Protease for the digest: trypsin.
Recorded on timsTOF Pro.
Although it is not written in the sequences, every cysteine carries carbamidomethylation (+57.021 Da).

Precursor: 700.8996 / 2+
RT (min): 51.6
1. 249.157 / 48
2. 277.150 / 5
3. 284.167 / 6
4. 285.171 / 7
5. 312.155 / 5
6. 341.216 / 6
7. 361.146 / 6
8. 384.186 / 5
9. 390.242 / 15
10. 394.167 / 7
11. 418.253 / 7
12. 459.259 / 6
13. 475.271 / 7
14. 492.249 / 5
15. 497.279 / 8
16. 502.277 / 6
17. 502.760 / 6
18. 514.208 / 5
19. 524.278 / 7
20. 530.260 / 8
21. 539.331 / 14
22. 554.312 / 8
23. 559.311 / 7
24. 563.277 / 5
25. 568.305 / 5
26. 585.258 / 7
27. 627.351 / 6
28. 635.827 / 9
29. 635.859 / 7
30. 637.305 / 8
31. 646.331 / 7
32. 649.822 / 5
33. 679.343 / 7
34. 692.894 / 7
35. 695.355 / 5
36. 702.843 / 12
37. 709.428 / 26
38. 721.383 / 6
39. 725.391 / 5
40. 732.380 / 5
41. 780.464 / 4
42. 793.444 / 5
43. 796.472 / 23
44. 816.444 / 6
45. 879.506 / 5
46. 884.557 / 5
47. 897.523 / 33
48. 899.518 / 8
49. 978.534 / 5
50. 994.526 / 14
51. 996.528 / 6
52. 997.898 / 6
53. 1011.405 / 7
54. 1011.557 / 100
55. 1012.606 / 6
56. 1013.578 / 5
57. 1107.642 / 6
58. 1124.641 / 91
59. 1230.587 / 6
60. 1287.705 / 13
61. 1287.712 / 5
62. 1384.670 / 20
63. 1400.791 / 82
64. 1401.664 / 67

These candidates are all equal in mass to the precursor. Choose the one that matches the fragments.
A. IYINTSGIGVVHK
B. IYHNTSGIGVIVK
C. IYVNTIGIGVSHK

It's A: IYINTSGIGVVHK.

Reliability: 99%
Explained peaks: 249.157 a2 | 277.150 b2 | 284.167 y2 | 390.242 b3 | 497.279 y10-H2O²⁺ | 539.331 y5 | 554.312 y11-NH3²⁺ | 709.428 y7 | 796.472 y8 | 879.506 y9-H2O | 897.523 y9 | 994.526 y10-NH3 | 1011.557 y10 | 1124.641 y11 | 1287.705 y12 | 1400.791 parent